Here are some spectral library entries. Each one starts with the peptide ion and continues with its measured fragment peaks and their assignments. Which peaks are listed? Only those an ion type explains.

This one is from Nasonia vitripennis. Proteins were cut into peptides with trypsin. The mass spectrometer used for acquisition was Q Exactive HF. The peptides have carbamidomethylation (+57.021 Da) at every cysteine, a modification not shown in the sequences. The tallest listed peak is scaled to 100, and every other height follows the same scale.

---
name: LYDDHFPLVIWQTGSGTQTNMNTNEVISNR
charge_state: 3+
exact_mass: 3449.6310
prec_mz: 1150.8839
mz_array: [289.1614, 315.1424, 376.1928, 489.2772, 588.3462, 644.2609, 717.3892, 791.3311, 831.4291, 932.4755, 1001.4677, 1029.4971, 1046.5206, 1072.5388, 1100.5375, 1119.5200, 1177.5604, 1213.6229, 1291.6016, 1375.6246, 1392.6492, 1399.6990, 1503.6788, 1520.7100, 1527.7622, 1621.7638, 1628.8042, 1678.7948, 1923.8850]
intensity_array: [13, 15, 93, 60, 31, 15, 17, 64, 28, 33, 30, 10, 62, 12, 74, 11, 37, 100, 49, 10, 54, 30, 12, 24, 26, 13, 12, 25, 22]
label: ["y2", "internal WQ", "y3", "y4", "y5", "b5", "y6", "b6", "y7", "y8", "b8", "y9-NH3", "y9", "a9", "b9", "y20²⁺", "y10", "b10", "y11", "y12-NH3", "y12", "b11", "y13-NH3", "y13", "b12", "y14", "b13", "y15", "y18"]
How sure: almost certain, 99%